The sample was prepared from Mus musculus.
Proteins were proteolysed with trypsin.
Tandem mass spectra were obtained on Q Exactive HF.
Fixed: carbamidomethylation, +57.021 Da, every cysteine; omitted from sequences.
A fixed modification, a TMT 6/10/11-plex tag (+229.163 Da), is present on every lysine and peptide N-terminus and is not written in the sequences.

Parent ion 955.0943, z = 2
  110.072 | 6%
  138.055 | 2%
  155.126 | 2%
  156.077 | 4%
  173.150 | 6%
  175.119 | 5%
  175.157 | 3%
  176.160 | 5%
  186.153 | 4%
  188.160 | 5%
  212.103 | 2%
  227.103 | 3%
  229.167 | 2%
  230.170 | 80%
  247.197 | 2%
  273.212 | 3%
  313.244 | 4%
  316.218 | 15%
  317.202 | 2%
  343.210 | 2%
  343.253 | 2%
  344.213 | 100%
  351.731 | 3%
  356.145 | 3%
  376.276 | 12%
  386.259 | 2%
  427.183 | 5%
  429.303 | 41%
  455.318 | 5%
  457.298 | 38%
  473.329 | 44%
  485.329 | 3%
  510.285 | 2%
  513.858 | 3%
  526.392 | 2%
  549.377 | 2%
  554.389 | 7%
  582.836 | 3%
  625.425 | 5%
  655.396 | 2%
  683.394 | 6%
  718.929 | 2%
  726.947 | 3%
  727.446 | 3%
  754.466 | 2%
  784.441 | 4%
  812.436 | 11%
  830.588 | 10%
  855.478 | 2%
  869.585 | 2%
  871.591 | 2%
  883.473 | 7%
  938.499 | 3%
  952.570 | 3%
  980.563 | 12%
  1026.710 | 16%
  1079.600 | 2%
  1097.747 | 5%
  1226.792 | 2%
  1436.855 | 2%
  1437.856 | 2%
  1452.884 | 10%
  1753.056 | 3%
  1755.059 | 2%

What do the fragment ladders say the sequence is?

In neutral form, the 2+ precursor at m/z 955.0943 has a mass of 1908.174 Da.

y ladder (C-terminus first), start = water + proton (19.018):
y1 376.276: +357.258 = K(+229.16)
y2 473.329: +97.053 = P
y3 830.588: +357.259 = K(+229.16)
y5 1026.710: +196.122 = a gap consistent with P + V
y6 1097.747: +71.037 = A
y7 1226.792: +129.045 = E
y9 1452.884: +226.092 = a gap consistent with E + P
Delta mass, final y ion to intact peptide (MH+): 456.30 = a gap consistent with A + R, or L/I + N, or Q + V, after taking off the terminal +229.16

b ladder as read from the N-terminus, with a proton (1.007) as the base:
b1 344.213: +343.206 = N with the terminal +229.16
b2 457.298: +113.085 = L/I
b4 683.394: +226.096 = a gap consistent with E + P
b5 812.436: +129.042 = E
b6 883.473: +71.037 = A
b8 1079.600: +196.127 = a gap consistent with P + V
b9 1436.855: +357.255 = K(+229.16)
Mass difference, last b ion to MH+ minus H2O: 454.32 = a gap consistent with K(+229.16) + P

So far the sequence reads NL{226.096}EA{196.127}KPK, with masses in place of the unread parts. Each L may be isoleucine.

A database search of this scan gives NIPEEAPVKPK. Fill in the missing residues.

- PE: calculated 226.095, observed 226.096
- PV: calculated 196.121, observed 196.127
Total: 1908.165 Da calculated, 1908.174 Da from the precursor.

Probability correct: 99%
Identified fragments:
y1 376.276
y2 473.329
y3 830.588
y5 1026.710
y5++ 513.858
y6 1097.747
y6++ 549.377
y7 1226.792
y9 1452.884
y9++ 726.947
b1 344.213
b2 457.298
b4 683.394
b5 812.436
b6 883.473
b8 1079.600
b9 1436.855
b9++ 718.929
y2-H2O 455.318
a1 316.218
a2 429.303
a4 655.396
a5 784.441
a6 855.478
internal-PE 227.103
internal-PEE 356.145
internal-PEEA 427.183
internal-PVK 554.389
internal-APVK 625.425
whole tag 230.170
y9++ iso1 727.446
b9 iso1 1437.856